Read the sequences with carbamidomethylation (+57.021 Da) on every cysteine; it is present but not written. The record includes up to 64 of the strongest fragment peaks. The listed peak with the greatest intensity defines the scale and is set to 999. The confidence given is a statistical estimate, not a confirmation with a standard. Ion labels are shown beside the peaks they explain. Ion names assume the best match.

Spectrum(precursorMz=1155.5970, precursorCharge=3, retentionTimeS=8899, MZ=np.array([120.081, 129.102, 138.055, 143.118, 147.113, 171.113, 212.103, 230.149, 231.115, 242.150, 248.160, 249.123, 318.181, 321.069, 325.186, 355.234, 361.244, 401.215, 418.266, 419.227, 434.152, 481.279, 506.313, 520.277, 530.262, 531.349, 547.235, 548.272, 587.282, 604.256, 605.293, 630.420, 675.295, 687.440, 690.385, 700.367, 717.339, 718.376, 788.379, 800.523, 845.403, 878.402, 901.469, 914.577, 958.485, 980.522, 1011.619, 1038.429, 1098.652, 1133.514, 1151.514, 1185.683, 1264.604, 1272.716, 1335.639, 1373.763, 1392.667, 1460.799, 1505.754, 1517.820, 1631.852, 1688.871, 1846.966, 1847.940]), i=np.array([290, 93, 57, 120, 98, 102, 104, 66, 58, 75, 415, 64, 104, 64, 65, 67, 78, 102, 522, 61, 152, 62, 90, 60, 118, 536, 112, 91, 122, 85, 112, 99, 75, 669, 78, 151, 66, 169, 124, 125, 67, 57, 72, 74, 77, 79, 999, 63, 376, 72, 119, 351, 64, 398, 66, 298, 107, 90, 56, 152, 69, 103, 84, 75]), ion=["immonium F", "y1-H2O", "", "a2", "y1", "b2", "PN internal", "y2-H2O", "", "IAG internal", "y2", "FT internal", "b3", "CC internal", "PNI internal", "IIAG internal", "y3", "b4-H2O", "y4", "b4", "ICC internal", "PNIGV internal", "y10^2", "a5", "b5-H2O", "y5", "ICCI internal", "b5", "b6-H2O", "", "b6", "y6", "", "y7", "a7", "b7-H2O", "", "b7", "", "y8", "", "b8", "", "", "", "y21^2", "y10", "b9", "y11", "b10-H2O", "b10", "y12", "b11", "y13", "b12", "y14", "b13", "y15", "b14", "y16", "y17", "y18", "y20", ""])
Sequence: GIFTEGICCIIAGLLGTGNGSTSSSPNIGVLGITK - 99%
Calculated mass: 3463.7691 Da | Matched intensity: 91% | Cleavages seen: 31 of 34 | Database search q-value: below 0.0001 | Source protein: Solute carrier family 23 member 1 (Slc23a1, Q9Z2J0) | Species: Mus musculus

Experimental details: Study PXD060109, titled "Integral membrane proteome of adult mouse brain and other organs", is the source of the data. Species: Mus musculus. Protease: trypsin.